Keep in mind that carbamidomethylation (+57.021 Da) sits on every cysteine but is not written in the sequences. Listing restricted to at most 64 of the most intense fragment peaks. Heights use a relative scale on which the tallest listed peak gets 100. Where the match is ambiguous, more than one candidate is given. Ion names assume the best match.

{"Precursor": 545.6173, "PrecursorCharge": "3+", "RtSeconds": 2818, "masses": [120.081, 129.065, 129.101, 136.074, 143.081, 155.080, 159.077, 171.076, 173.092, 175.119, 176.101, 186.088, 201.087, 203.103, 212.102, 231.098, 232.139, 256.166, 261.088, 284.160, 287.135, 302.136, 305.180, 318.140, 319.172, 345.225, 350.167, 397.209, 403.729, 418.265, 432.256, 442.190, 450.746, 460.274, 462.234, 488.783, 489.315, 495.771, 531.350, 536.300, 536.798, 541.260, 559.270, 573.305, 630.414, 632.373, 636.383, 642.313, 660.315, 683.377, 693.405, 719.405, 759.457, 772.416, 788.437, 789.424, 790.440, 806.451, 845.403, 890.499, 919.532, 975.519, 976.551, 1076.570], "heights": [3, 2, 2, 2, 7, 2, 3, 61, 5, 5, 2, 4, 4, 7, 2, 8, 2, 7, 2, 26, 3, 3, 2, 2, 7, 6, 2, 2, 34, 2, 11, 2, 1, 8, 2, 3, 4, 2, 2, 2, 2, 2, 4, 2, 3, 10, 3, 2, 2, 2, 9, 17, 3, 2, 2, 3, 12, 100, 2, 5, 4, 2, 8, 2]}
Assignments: 175.119 -> y1 +R; 232.139 -> y2 +G; 319.172 -> y3 +S; 432.256 -> y4 +L; 632.373 -> y6 +SL; 719.405 -> y7 +S; 790.440 -> y8 +A; 975.519 -> y10 +GQ; 1076.570 -> y11 +T; 231.098 -> b2 +TE; 302.136 -> b3 +A; 559.270 -> b6 +TGV; 660.315 -> b7 +T; 845.403 -> b9 +GQ; 450.746 -> y9-H2O++; 442.190 -> b5-H2O; 541.260 -> b6-H2O; 642.313 -> b7-H2O; 203.103 -> a2; 287.135 -> int. TGQ
Proposed sequence: TEATGVTGQASSLLSGR (0.99)
Precursor error: +1.8 ppm
Matched intensity: 23%
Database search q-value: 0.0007
Probably mixed in: AEMEVLLASK/2 at m/z 545.79, with 201.087 -> b2; 305.180 -> y3; 418.265 -> y4; 531.350 -> y5; 630.414 -> y6; 759.457 -> y7; 890.499 -> y8

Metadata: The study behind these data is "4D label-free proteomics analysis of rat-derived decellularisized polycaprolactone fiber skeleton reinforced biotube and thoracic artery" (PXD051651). Species of origin: Rattus norvegicus. Protease used: trypsin. Mass spectrometer: Orbitrap Fusion. Fragmentation method: HCD.